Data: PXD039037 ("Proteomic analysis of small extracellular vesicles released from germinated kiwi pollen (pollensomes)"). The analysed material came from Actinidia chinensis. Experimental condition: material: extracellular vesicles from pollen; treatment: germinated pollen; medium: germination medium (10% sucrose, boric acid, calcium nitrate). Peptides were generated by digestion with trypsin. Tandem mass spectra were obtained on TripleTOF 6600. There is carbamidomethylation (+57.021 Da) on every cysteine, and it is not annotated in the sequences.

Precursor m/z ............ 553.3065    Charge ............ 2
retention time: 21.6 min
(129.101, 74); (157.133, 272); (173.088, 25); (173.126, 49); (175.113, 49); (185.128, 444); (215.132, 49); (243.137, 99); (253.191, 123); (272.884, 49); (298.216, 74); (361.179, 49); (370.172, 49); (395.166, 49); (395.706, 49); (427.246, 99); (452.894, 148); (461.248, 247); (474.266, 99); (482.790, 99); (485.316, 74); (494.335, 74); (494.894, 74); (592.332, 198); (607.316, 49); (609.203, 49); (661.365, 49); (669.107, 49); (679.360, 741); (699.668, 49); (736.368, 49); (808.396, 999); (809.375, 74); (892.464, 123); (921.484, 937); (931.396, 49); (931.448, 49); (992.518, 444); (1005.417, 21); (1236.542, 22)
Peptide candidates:
#1 IAIESASSTVK | 99%
Mods: none
Elemental formula: C47H84N12O18
Calculated mass: 1104.6027 Da
Precursor error: -3.8 ppm
Explained intensity: 70%
Bond coverage: 5 of 10
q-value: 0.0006
Measured neutral mass: 1104.598 Da
Fragment ions: y8+ = 808.396, y9+ = 921.484, y7+ = 679.360, b2+ = 185.128, y10+ = 992.518, a2+ = 157.133, y9++ = 461.248, y6+ = 592.332, y1-H2O+ = 129.101, b3+ = 298.216, y8-H2O++ = 395.706